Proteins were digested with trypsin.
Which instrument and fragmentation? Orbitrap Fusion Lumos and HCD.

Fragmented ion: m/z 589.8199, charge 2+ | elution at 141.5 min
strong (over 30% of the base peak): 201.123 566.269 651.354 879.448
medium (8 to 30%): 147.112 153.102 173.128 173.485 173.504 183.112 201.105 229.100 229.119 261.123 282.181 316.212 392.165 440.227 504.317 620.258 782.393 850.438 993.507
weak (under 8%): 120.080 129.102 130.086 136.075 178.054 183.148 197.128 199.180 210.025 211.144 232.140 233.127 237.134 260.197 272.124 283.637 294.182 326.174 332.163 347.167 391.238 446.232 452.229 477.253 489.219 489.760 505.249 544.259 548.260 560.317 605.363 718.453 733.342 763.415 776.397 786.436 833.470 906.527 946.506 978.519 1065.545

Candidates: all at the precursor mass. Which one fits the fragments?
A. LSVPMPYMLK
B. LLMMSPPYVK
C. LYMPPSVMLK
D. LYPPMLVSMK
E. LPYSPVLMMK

A, which is LSVPMPYMLK.

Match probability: 0.99
Peak identities: 129.102 is y1-18, 130.086 is y1-17, 136.075 is imm Y, 147.112 is y1, 173.128 is a2, 183.112 is b2-18, 197.128 is int(VP), 201.105 is int(PM-28), 201.123 is b2, 229.100 is int(PM), 233.127 is int(PY-28), 260.197 is y2, 261.123 is int(PY), 282.181 is b3-18, 391.238 is y3, 392.165 is int(MPY), 440.227 is y7^2, 489.219 is int(PMPY), 489.760 is y8^2, 505.249 is int(PYML), 620.258 is int(PMPYM), 651.354 is y5, 733.342 is int(PMPYML), 782.393 is y6, 879.448 is y7, 978.519 is y8, 1065.545 is y9
Apparently also in the isolation window: HVNTNPLC(cam)DLTPIFK/3 at m/z 590.31, with 237.134 is b2, 294.182 is y2, 452.229 is b4, 504.317 is y4, 566.269 is b5, 605.363 is y5, 718.453 is y6, 993.507 is y8